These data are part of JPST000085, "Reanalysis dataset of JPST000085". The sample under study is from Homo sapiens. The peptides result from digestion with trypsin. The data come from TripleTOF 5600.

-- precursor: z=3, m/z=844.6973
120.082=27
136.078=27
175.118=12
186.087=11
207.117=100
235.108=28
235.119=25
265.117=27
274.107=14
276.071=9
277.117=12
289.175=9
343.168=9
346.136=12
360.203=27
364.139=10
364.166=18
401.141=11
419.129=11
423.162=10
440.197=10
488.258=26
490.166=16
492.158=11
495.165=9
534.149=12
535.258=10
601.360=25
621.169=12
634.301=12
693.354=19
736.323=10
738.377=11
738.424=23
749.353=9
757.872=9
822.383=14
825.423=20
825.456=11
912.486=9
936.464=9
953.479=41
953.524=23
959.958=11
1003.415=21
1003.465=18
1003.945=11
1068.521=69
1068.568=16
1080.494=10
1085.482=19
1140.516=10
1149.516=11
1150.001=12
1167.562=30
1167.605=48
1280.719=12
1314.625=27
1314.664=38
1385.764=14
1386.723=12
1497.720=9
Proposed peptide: SFEYSDC(cam)EEAFVDQSHLQANR, almost certain, 99%
Formula: C107H154N30O40S | Calculated mass: 2531.0659 Da | Error: +1.6 ppm | Intensity explained: 51% | Bond coverage: 12 of 20 | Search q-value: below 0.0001 | Taxon: Homo sapiens | Precursor neutral mass: 2531.070 Da | Stretches of unproven order: S1-F2, E3-C7, S15-L17, A19-N20
Marked peaks:
- 175.118: y1+ +R
- 360.203: y3+ +AN
- 488.258: y4+ +Q
- 825.423: y7+ +SHL
- 953.479: y8+ +Q
- 1068.521: y9+ +D
- 1167.605: y10+ +V
- 1314.664: y11+ +F
- 693.354: y12++ +A
- 757.872: y13++ +E
- 822.383: y14++ +E
- 235.108: b2+ +SF
- 343.168: y3-NH3+
- 936.464: y8-NH3+
- 1497.720: y13-NH3+
- 749.353: y13-NH3++
- 346.136: b3-H2O+
- 207.117: a2+
- 186.087: AN internal
- 277.117: FE internal
- 534.149: DC(cam)EE internal
- 120.082: imm. F
- 136.078: imm. Y